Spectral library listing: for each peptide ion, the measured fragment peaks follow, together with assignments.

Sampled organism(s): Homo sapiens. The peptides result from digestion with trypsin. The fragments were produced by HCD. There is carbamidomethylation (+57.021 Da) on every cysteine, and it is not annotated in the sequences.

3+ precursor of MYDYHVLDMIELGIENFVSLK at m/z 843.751
120.081(10) "imm F" | 129.102(10) "y1-H2O" | 130.086(10) "y1-NH3" | 136.076(29) "imm Y" |
143.118(13) "int. LG-CO" | 147.113(21) "y1" | 171.113(9) "int. LG" | 173.129(6) |
183.149(14) | 185.165(11) | 211.144(11) | 213.160(6) |
215.139(18) "y4-NH3 2+" | 217.137(8) | 225.123(8) "int. IE-H2O" | 234.145(6) |
242.150(7) | 243.134(22) "int. IE" | 244.093(9) "int. EN" | 260.197(10) "y2" |
262.118(6) "int. NF" | 267.116(14) "a2" | 300.155(8) "int. ELG" | 347.229(58) "y3" |
361.188(6) "int. NFV" | 367.234(6) | 374.211(10) | 391.160(11) "int. ENF" |
445.248(9) | 446.298(23) "y4" | 465.245(7) "int. HVLD" | 512.255(7) |
519.223(11) "b8 2+" | 544.312(13) | 546.744(11) | 561.264(8) |
593.366(14) "y5" | 627.287(7) | 628.306(10) | 641.290(7) "b10 2+" |
643.394(10) | 682.264(9) "a5" | 707.409(34) "y6" | 710.260(22) "b5" |
742.343(12) | 743.345(16) | 781.330(7) "a6" | 809.328(34) "b6" |
818.442(9) "y7-H2O" | 836.451(60) "y7" | 841.415(16) | 906.395(8) |
922.412(15) "b7" | 949.535(25) "y8" | 954.495(8) | 988.503(11) |
1006.558(100) "y9" | 1037.439(55) "b8" | 1117.549(12) | 1119.643(24) "y10" |
1168.480(54) "b9" | 1248.688(12) "y11" | 1281.565(18) "b10" | 1410.606(22) "b11"
Conf.: 99%

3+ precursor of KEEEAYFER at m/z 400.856
102.056(3) "imm E" | 110.072(3) | 119.049(7) | 120.081(28) "imm F" |
120.090(1) | 129.103(12) | 130.087(5) | 136.076(100) "imm Y" |
147.113(5) | 155.118(3) | 175.119(14) "y1" | 207.113(1) |
213.122(1) | 226.119(3) "y3 2+" | 234.145(4) | 240.135(3) "b2-H2O" |
241.082(2) "int. EE-H2O" | 247.109(1) | 248.161(4) | 249.124(3) |
258.145(4) "b2" | 259.092(1) "int. EE" | 268.110(1) | 283.145(10) "int. YF-CO" |
285.010(2) | 285.135(3) "b5-H2O 2+" | 287.137(2) "y2-NH3" | 304.163(16) "y2" |
311.140(1) "int. YF" | 326.667(1) | 329.184(3) | 351.165(1) |
355.070(21) | 369.178(3) "b3-H2O" | 373.081(2) | 387.188(2) "b3" |
392.206(3) | 404.252(1) | 416.193(1) | 434.204(2) "y3-NH3" |
451.231(49) "y3" | 491.283(13) | 498.221(3) "b4-H2O" | 514.260(1) |
515.272(3) | 516.227(7) "b4" | 541.260(1) | 551.246(2) |
559.272(3) "a5" | 569.260(5) "b5-H2O" | 587.268(13) "b5" | 588.262(4) |
614.294(13) "y4" | 638.352(8) | 750.327(2) "b6"
Conf.: 99%

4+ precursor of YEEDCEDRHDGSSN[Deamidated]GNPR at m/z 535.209
102.055(6) "imm E" | 110.072(4) "imm H" | 119.049(7) | 129.103(3) |
130.087(1) | 133.061(1) | 136.076(100) "imm Y" | 140.012(2) |
147.044(7) | 147.113(2) | 149.045(4) | 167.056(15) |
167.081(1) | 175.120(4) "y1" | 199.071(2) | 202.086(2) |
213.088(1) | 221.085(2) | 223.063(2) | 223.108(17) |
225.043(5) | 231.099(2) "int. EE-CO" | 239.095(17) | 241.092(5) |
251.104(5) | 255.145(3) "y2-NH3" | 259.093(1) "int. EE" | 265.118(25) "a2" |
272.172(11) "y2" | 275.208(6) | 281.053(6) | 293.114(9) "b2" |
299.062(74) | 320.124(3) | 359.030(9) | 386.216(2) "y3" |
415.037(25) | 418.099(2) | 443.236(19) "y4" | 503.108(20) |
519.138(2) | 558.267(9) "y5" | 594.296(5) | 594.805(1) |
599.270(2) "y11 2+" | 613.212(2) | 619.799(2) | 620.301(2) |
628.288(1) | 628.810(2) | 645.297(9) "y6" | 656.794(1) "y12 2+" |
693.224(1) | 732.330(2) "y7" | 758.260(1) | 758.752(1) |
789.347(9) "y8" | 801.324(2) "y14 2+" | 858.842(2) "y15 2+" | 904.361(4) "y9" |
917.326(1) | 991.390(1) | 1046.468(2) | 2019.753(2)
Conf.: 99%

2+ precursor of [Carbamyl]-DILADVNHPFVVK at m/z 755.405
120.081(24) "imm F" | 129.103(25) "y1-H2O" | 130.086(18) "y1-NH3" | 136.076(20) |
147.113(30) "y1" | 155.082(8) | 157.097(5) | 159.092(5) |
173.129(5) | 175.119(16) | 185.165(6) | 187.144(7) |
197.129(6) | 199.181(14) "int. IL-CO" | 201.124(19) | 215.139(9) |
226.119(5) | 227.102(5) | 227.176(8) "int. IL" | 229.118(12) |
242.150(5) | 244.129(16) "a2" | 246.181(16) "y2" | 260.197(8) |
268.166(7) | 272.124(100) "b2" | 300.156(12) "int. LAD" | 342.203(5) |
344.198(12) "int. PFV" | 357.214(8) "a3" | 385.209(44) "b3" | 441.161(7) |
443.267(6) "int. PFVV" | 456.247(11) "b4" | 509.247(6) | 514.761(7) |
537.241(9) | 563.309(8) "y10 2+" | 571.274(6) "b5" | 589.372(55) "y5" |
595.302(6) | 619.848(10) "y11 2+" | 650.329(6) | 676.393(6) "y12 2+" |
694.371(7) | 708.428(5) | 726.437(9) "y6" | 809.395(8) |
823.450(6) "y7-NH3" | 840.472(20) "y7" | 880.433(13) | 903.510(9) |
908.466(8) | 921.441(5) "b8" | 928.458(5) | 939.548(15) "y8" |
944.479(17) | 979.498(9) | 995.498(6) | 1054.570(30) "y9" |
1057.559(7) | 1109.555(6) | 1125.608(50) "y10" | 1238.695(16) "y11"
Conf.: 99%